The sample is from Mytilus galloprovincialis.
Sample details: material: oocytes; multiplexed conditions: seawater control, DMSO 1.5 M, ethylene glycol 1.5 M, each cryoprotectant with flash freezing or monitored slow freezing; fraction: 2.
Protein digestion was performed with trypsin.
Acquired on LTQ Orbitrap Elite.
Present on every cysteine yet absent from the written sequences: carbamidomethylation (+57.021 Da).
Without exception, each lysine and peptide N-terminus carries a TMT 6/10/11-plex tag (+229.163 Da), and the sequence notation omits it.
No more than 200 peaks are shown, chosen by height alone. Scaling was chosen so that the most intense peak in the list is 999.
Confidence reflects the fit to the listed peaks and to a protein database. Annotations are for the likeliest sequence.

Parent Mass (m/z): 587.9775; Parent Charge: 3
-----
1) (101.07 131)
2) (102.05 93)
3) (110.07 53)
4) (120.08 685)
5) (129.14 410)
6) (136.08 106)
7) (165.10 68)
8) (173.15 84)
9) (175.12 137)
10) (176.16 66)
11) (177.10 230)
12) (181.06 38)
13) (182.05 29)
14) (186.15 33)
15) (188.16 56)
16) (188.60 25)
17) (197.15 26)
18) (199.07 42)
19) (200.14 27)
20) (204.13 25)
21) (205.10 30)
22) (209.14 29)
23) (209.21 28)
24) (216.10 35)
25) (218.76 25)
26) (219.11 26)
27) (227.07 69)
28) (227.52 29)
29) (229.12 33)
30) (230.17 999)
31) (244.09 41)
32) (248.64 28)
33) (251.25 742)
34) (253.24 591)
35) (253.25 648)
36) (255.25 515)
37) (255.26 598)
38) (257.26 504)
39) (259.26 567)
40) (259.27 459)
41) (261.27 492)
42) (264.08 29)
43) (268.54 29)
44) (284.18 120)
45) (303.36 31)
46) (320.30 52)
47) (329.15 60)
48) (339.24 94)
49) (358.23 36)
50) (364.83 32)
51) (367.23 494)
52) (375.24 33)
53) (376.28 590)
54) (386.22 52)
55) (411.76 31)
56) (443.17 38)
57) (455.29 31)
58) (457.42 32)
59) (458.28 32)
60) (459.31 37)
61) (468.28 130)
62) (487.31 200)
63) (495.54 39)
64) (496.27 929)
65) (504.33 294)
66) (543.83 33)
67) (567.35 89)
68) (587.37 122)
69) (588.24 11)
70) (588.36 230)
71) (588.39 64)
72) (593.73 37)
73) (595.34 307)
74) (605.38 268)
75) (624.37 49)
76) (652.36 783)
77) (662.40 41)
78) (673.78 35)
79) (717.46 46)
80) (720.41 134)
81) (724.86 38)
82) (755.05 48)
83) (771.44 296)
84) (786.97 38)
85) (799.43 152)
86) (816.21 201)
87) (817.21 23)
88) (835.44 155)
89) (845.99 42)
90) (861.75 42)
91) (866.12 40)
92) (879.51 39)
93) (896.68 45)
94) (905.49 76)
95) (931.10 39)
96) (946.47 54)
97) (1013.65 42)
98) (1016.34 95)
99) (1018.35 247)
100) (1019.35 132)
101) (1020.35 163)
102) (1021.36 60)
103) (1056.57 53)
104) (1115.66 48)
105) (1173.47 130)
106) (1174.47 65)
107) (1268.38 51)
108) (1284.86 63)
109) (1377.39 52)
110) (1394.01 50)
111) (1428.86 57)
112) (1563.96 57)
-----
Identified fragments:
101.07: imm(Q)
102.05: imm(E)
110.07: imm(H)
120.08: imm(F)
129.14: tag reporter
230.17: tag ion
248.64: b2 2+
339.24: a1
367.23: b1
376.28: y1
468.28: a2
487.31: y2-NH3
496.27: b2
504.33: y2
567.35: a3
587.37: y3-H2O
595.34: b3
605.38: y3
624.37: a4
652.36: b4
720.41: y4
771.44: a5
799.43: b5
835.44: y5
946.47: y6-NH3
Candidates:
- HEVGFQDDTQK	99%
PTMs: only the fixed ones
Calculated monoisotopic mass: 1760.9099 Da
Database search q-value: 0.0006
Organism: Mytilus galloprovincialis
Stretches of unproven order: none